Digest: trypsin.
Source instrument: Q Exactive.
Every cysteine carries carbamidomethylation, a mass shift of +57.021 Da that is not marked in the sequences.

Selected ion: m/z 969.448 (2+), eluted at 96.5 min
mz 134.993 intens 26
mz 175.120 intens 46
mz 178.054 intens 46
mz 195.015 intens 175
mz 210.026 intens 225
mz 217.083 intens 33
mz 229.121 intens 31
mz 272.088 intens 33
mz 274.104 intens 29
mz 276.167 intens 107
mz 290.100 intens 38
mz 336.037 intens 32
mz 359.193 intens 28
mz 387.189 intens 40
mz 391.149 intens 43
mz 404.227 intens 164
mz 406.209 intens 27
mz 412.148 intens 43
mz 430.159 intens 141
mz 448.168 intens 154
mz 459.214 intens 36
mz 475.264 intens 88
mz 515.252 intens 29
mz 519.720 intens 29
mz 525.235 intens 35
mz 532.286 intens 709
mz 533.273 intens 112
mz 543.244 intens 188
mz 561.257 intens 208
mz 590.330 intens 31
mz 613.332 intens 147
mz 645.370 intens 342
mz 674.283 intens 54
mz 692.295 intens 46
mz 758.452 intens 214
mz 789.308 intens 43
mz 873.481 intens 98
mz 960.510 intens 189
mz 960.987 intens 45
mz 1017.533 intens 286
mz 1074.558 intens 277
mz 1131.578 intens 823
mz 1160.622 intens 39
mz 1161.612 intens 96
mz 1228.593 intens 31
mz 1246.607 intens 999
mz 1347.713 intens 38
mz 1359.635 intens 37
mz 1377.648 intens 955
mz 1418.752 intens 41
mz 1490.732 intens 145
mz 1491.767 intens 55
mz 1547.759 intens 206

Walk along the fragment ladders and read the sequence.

Precursor m/z 969.448 at 2+ works out to 1936.881 Da neutral mass.

The y ladder begins at 19.018 (water plus a proton) and is read from the C-terminus:
y1 175.120: +156.102 = R
y2 276.167: +101.047 = T
y3 404.227: +128.060 = Q
y4 475.264: +71.037 = A
y5 532.286: +57.022 = G
y6 645.370: +113.084 = L/I
y7 758.452: +113.082 = L/I
y8 873.481: +115.029 = D
y9 960.510: +87.029 = S
y10 1017.533: +57.023 = G
y11 1074.558: +57.025 = G
y12 1131.578: +57.020 = G
y13 1246.607: +115.029 = D
y14 1377.648: +131.041 = M
y15 1490.732: +113.084 = L/I
y16 1547.759: +57.027 = G
Delta mass, final y ion to intact peptide (MH+): 390.13 = an unread stretch

b ladder as read from the N-terminus, with a proton (1.007) as the base:
b 290.100: +289.093 = a gap, perhaps C(+57.02) + E
b 391.149: +101.049 = T
b 448.168: +57.019 = G
b 561.257: +113.089 = L/I
b 692.295: +131.038 = M

What the steps support is (289.093 Da)TGLMDGGGSDLLGAQTR; they leave the rest open. Leu and Ile weigh the same, so both are written L.

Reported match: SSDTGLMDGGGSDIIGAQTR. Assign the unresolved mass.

289.093 Da is SSD, whose residues add up to 289.091.
Total: 1936.880 Da calculated, 1936.881 Da from the precursor.

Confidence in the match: almost certain, 99%
Fragment assignments: 175.120 [y1+] | 217.083 [internal-DT] | 229.121 [internal-DI] | 272.088 [b3-H2O+] | 274.104 [internal-DTG] | 276.167 [y2+] | 290.100 [b3+] | 387.189 [internal-DTGL] | 391.149 [b4+] | 404.227 [y3+] | 430.159 [b5-H2O+] | 448.168 [b5+] | 475.264 [y4+] | 532.286 [y5+] | 543.244 [b6-H2O+] | 561.257 [b6+] | 645.370 [y6+] | 674.283 [b7-H2O+] | 692.295 [b7+] | 758.452 [y7+] | 789.308 [b8-H2O+] | 873.481 [y8+] | 960.510 [y9+] | 1017.533 [y10+] | 1074.558 [y11+] | 1131.578 [y12+] | 1228.593 [y13-H2O+] | 1246.607 [y13+] | 1359.635 [y14-H2O+] | 1377.648 [y14+] | 1490.732 [y15+] | 1547.759 [y16+]